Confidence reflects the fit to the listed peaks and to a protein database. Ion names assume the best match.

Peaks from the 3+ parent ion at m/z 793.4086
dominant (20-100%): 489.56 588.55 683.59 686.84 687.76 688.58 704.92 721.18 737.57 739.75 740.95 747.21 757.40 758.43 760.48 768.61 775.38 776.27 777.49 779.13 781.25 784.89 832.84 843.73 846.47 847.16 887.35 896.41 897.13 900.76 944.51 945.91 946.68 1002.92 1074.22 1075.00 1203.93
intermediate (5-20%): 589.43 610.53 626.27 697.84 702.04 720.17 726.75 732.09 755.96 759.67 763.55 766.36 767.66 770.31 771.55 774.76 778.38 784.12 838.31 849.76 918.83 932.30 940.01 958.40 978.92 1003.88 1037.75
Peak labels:
489.56,y5
588.55,y6
687.76,y7
768.61,b15^2 or y8-18
843.73,y9
896.41,b18^2
900.76,y10
945.91,b19^2
1074.22,b22^2
Proposed peptide: IWDHAAGSIVVEEAGGVVVDAAGR
Probability: 0.90
PTMs: none | Mass error: +0.6 ppm | Bond coverage: 6 of 23 | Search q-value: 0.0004 | Precursor neutral mass: 2377.204 Da

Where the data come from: Sample organism: Selaginella moellendorffii. Experimental condition: run type: fraction series; material: green tissue; extract: native protein extract, size exclusion chromatography; fraction: SEC fraction 03. The proteins were cleaved with trypsin. Note that the instrument was Orbitrap Fusion Lumos. MS2 resolution: low (0.5 m/z tolerance).